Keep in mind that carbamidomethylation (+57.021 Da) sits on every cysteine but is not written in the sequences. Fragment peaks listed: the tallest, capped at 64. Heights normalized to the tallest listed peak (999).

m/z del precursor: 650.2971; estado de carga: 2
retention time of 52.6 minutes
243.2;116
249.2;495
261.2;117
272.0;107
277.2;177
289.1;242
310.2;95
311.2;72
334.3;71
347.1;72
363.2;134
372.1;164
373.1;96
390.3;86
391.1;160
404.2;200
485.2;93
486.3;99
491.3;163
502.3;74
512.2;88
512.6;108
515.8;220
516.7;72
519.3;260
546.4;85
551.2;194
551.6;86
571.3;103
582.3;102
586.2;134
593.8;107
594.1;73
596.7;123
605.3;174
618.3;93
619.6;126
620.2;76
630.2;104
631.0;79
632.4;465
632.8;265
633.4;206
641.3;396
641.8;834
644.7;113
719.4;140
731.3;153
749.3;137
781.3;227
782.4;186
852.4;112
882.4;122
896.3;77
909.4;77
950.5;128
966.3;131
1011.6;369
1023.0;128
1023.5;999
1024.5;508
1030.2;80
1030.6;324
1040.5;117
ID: LYGGGAETFDNR, confident, 99%
Chemical formula: C56H82N16O20
Calculated mass: 1298.5891 Da
Error: -7.3 ppm
Share of listed intensity explained: 52%
Cleavages seen: 9 of 11
Source protein: RNA polymerase Rpb4/RPC9 core domain-containing protein (AB1Y20_015938, A0AB34K1X1)
Residues: 507-518
Species: Prymnesium parvum
Neutral mass: 1298.580 Da
Peak identities:
289.1: y2
404.2: y3
551.2: y4
781.3: y6
852.4: y7
909.4: y8
966.3: y9
1023.5: y10
512.2: y10^2
593.8: y11^2
277.2: b2
334.3: b3
391.1: b4
519.3: b6
749.3: b8
896.3: b9
1011.6: b10
502.3: b6-NH3
630.2: b7-H2O
731.3: b8-H2O
249.2: a2
363.2: a4
620.2: a7
641.8: p-H2O^2
1024.5: y10 13C

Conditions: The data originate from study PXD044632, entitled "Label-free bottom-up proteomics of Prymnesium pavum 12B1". Organism: Prymnesium parvum. Digestion enzyme: trypsin. Acquired on Orbitrap Fusion with CID. Fragment masses are of low resolution, good to about 0.5 m/z.